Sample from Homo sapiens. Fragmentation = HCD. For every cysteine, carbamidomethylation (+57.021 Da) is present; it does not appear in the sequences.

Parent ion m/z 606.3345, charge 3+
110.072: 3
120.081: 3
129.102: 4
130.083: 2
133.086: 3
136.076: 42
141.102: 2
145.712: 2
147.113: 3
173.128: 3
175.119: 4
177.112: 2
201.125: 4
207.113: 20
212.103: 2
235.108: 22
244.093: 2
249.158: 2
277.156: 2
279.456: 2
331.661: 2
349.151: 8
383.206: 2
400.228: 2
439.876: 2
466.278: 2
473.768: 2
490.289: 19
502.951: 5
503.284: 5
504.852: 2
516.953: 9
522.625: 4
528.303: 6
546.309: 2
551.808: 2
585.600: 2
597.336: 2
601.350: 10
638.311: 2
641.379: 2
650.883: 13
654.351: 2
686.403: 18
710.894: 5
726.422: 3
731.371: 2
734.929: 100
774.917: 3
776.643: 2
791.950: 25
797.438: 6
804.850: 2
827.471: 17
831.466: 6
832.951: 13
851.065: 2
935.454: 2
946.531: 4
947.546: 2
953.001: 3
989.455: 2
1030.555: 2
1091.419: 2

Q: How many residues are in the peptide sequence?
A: 16 residues in total.

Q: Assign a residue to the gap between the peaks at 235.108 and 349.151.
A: The interval measures 114.043 and matches asparagine (N), residue mass 114.043.

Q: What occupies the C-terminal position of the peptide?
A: Arginine [R].

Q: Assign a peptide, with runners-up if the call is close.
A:
1. YANPAVVRPHAQIPQR (prob. 0.99)

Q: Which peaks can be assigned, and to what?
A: 175.119 is y1, 400.228 is y3, 641.379 is y5, 946.531 is y8, 473.768 is y8++, 601.350 is y10++, 650.883 is y11++, 686.403 is y12++, 734.929 is y13++, 490.289 is y13+++, 791.950 is y14++, 528.303 is y14+++, 827.471 is y15++, 235.108 is b2, 349.151 is b3, 383.206 is y3-NH3, 726.422 is y13-NH3++, 207.113 is a2, 212.103 is int NP, 110.072 is Imm-H, 136.076 is Imm-Y